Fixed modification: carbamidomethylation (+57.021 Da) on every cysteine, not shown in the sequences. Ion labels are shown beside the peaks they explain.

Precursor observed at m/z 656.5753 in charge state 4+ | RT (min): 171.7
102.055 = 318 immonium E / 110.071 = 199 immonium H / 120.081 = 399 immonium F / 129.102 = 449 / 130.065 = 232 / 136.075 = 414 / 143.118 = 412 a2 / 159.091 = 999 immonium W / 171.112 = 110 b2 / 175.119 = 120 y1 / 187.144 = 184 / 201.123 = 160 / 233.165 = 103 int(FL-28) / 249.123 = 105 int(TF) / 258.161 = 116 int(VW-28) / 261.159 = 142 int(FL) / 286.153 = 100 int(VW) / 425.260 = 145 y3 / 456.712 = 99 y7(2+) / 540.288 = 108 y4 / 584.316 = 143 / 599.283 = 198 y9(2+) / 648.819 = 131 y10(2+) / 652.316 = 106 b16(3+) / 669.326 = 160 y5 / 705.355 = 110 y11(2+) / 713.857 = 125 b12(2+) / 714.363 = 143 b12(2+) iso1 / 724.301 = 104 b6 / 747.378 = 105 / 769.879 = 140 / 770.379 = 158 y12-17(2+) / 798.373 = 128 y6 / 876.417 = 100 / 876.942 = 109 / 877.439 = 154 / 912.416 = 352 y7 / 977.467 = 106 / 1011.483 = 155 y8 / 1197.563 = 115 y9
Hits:
1) GIWHN(deam)DNKTFLVWVNEEDHLR (strong, 90%)
2) GIWHNDN(deam)KTFLVWVNEEDHLR (very weak, 5%)
Localization is not certain.
Modified residues: deamidation on N5 | Elemental formula: C119H171N33O35 | Monoisotopic mass: 2622.2615 Da | Precursor error: +4.0 ppm | Explained intensity: 70% | Organism: Homo sapiens | Measured neutral mass: 2622.272 Da | Residues whose order the peaks leave open: G1-I2, W3-D6, N7-F10, H19-L20

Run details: Sample species: Homo sapiens. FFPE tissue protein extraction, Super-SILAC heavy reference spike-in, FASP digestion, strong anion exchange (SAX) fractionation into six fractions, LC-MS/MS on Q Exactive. Experimental condition: material: prostate tissue (FFPE radical prostatectomy); extract: whole cell protein extract, SAX fractionated; method: Super-SILAC spike-in reference, Q Exactive. Protease for the digest: trypsin. Tandem mass spectra were obtained by HCD.